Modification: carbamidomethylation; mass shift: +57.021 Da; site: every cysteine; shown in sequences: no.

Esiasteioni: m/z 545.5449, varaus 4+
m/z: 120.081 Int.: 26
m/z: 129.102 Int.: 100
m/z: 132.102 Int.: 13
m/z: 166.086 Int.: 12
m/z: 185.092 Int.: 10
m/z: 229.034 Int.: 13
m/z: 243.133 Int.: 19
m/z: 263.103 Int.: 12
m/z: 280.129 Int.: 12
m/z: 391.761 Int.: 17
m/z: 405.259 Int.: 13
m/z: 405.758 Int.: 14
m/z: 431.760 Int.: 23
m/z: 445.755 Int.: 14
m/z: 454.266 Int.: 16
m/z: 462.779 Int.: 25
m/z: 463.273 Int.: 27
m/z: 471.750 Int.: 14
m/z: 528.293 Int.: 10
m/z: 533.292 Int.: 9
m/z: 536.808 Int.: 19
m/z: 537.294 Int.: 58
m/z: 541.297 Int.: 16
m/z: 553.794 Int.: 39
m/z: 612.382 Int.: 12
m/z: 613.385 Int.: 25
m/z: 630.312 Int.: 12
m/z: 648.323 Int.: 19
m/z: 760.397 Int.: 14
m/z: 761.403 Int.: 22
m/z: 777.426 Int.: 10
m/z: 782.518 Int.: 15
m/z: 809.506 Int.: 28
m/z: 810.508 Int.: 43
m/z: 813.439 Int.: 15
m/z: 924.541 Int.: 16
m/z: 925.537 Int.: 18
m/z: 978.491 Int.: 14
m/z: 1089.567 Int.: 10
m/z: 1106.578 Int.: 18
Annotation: 132.102 y1 | 533.292 y5 | 648.323 y6 | 761.403 y7 | 537.294 y10++ | 777.426 b6 | 445.755 b7++ | 1106.578 b9 | 553.794 b9++ | 243.133 y2-H2O | 630.312 y6-H2O | 528.293 y10-H2O++ | 760.397 b6-NH3 | 1089.567 b9-NH3 | 541.297 parent-NH3++++
Interpretation: KIRYESLTDPSKLDSGKEL - 0.90
PTMs: none; Calculated mass: 2178.1532 Da; Precursor mass error: -1.2 ppm; Order taken from the database: K1-S6, T8-D9, P10-K12, S15-E18

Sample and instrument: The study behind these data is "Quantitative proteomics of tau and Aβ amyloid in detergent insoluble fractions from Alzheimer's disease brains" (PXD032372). The sample analysed here came from Homo sapiens. Digestion of the proteins employed Lys-N. Fragmentation: HCD; instrument: Orbitrap Eclipse.